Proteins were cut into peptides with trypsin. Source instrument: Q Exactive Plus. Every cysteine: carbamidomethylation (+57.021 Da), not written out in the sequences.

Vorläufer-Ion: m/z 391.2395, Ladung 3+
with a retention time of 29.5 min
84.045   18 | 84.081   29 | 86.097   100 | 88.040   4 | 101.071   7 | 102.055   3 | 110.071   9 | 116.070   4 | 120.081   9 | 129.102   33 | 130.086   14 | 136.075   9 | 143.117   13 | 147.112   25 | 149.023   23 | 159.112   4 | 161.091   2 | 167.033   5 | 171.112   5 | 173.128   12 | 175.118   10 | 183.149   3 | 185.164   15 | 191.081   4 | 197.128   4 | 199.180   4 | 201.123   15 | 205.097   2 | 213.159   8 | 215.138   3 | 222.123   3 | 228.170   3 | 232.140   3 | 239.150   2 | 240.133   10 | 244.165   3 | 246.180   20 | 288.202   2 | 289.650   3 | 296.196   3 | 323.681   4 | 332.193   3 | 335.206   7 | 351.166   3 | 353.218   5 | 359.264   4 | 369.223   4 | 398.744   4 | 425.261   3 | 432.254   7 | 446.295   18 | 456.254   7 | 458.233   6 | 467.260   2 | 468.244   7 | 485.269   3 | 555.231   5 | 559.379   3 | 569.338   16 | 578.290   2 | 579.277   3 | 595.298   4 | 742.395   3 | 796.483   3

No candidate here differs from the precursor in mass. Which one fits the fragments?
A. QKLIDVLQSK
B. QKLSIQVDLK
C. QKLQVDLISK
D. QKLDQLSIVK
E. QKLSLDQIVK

Candidate D, QKLDQLSIVK.

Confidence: 99%
Ion assignments: 84.045 (immonium Q-NH3), 84.081 (immonium K-NH3), 86.097 (immonium L/I), 88.040 (immonium D), 101.071 (a1), 120.081 (b2-H2O^2), 129.102 (y1-H2O), 130.086 (y1-NH3), 147.112 (y1), 173.128 (internal-LS-CO), 185.164 (internal-IV-CO), 201.123 (internal-LS), 213.159 (internal-IV), 215.138 (y4-NH3^2), 228.170 (y2-H2O), 239.150 (b2-H2O), 240.133 (b2-NH3), 246.180 (y2), 353.218 (b3-NH3), 359.264 (y3), 446.295 (y4), 467.260 (b4-H2O), 468.244 (b4-NH3), 485.269 (b4), 559.379 (y5)